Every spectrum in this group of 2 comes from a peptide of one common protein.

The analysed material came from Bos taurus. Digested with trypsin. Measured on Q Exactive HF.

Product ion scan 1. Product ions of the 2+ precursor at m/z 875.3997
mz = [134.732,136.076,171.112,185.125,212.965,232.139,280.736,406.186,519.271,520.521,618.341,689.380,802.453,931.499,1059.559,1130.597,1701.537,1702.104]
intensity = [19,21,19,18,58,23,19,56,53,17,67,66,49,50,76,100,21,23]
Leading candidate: DGDNSMAQELAVLC[Propionamide]GR [very high, 99%]
Identified fragments: 171.112 internal AV, 232.139 y2, 406.186 y3, 519.271 y4, 618.341 y5, 689.380 y6, 802.453 y7, 931.499 y8, 1059.559 y9, 1130.597 y10

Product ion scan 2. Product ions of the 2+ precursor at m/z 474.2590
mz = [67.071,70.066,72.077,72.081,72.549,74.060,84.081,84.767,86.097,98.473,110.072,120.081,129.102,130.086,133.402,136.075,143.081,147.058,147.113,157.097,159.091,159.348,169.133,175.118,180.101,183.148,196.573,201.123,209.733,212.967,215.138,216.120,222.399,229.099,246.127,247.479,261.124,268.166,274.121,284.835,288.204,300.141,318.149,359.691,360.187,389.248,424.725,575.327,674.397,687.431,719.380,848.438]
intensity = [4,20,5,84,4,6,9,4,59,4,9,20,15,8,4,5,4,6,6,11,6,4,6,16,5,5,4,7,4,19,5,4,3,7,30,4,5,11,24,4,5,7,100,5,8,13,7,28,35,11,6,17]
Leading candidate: VC[Propionamide]VWTIR [very high, 99%]
Identified fragments: 72.081 Imm-V, 74.060 Imm-T, 86.097 Imm-L/I, 159.091 Imm-W, 175.118 y1, 215.138 internal TI, 246.127 a2, 274.121 b2, 288.204 y2, 389.248 y3, 424.725 y6^2, 575.327 y4, 674.397 y5, 848.438 y6

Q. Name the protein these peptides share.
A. Cubilin (CUBN, F1MKV7).